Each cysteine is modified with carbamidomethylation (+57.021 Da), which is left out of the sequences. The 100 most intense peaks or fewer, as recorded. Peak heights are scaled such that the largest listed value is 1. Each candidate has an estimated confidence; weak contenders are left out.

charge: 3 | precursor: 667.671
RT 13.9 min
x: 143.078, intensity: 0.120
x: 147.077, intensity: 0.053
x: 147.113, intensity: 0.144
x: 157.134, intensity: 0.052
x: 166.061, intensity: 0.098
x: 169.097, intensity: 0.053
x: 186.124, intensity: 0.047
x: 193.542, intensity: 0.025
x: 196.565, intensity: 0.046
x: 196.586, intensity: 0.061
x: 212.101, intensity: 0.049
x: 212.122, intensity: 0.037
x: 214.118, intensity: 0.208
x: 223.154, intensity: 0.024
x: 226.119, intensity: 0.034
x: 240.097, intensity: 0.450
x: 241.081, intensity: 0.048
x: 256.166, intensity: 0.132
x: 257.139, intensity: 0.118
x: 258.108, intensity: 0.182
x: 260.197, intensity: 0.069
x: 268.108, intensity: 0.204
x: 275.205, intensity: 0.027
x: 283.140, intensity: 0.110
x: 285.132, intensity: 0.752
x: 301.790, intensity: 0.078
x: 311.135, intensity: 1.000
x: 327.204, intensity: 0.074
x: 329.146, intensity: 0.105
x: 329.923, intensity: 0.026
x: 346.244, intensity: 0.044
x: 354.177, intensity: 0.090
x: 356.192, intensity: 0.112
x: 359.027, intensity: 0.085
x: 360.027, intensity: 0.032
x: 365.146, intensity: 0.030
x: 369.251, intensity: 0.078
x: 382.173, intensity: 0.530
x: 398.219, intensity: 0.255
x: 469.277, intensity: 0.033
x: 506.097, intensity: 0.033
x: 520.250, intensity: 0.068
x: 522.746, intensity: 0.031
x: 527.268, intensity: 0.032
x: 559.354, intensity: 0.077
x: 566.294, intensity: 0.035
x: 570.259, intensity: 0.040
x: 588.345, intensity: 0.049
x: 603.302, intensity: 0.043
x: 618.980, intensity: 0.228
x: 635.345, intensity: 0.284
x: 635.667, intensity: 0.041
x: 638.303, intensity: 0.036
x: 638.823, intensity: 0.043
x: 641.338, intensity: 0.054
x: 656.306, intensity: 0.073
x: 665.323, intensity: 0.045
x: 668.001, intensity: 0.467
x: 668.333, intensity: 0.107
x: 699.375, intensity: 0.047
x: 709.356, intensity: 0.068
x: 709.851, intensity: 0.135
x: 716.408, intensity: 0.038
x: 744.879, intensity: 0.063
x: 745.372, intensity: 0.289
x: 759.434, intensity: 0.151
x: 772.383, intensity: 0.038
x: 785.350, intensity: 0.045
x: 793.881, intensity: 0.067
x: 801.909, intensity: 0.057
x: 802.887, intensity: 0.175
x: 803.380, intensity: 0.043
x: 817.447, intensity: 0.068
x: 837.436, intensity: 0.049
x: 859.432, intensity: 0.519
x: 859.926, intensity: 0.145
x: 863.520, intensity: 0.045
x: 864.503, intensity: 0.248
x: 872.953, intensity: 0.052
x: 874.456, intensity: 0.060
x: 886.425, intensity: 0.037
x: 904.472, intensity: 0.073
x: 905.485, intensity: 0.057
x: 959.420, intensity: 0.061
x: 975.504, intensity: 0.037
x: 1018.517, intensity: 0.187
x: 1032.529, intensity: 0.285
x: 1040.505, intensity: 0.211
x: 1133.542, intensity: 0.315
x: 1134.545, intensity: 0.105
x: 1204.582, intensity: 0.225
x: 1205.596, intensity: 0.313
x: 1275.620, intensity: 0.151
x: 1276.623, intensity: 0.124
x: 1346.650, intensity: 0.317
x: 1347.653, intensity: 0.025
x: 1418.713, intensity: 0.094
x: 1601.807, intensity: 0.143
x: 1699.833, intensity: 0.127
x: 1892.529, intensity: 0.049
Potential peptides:
- EQAAIAAAAADNSTQQNAKK | confident, 99%
Mods: none
Elemental formula: C81H137N27O32
Explained intensity: 39%
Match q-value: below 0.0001
Species: Sordaria macrospora
Observed mass: 1999.991 Da
Order taken from the database: E1-Q2, Q16-N17
Peak annotations: 147.113: y1 | 275.205: y2 | 346.244: y3 | 588.345: y5 | 716.408: y6 | 817.447: y7 | 904.472: y8 | 1018.517: y9 | 1133.542: y10 | 1204.582: y11 | 1275.620: y12 | 1346.650: y13 | 709.356: y14++ | 744.879: y15++ | 1601.807: y16 | 258.108: b2 | 329.146: b3 | 699.375: y6-NH3 | 665.323: y13-NH3++ | 240.097: b2-H2O | 241.081: b2-NH3 | 311.135: b3-H2O | 382.173: b4-H2O | 566.294: b6-H2O | 638.303: b7-NH3 | 214.118: AAA internal | 256.166: AAI internal | 1134.545: y10 isotope | 1276.623: y12 isotope | 1347.653: y13 isotope
Probably mixed in: FHIEEEGKGTDAEGNKIK (3+), giving 260.197: y2 | 285.132: b2 | 398.219: b3 | 559.354: y5 | 759.434: y7 | 874.456: y8 | 975.504: y9 | 1032.529: y10

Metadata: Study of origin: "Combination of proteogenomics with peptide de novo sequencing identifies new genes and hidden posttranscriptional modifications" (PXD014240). The sample is from Sordaria macrospora. Sample details: strain: R19027 (wild type); genotype: wild type; genome: PRJNA391581; material: mycelium; time: 7 days; medium: BMM liquid medium; method: trypsin digestion, pH 8. The enzyme used for digestion was trypsin.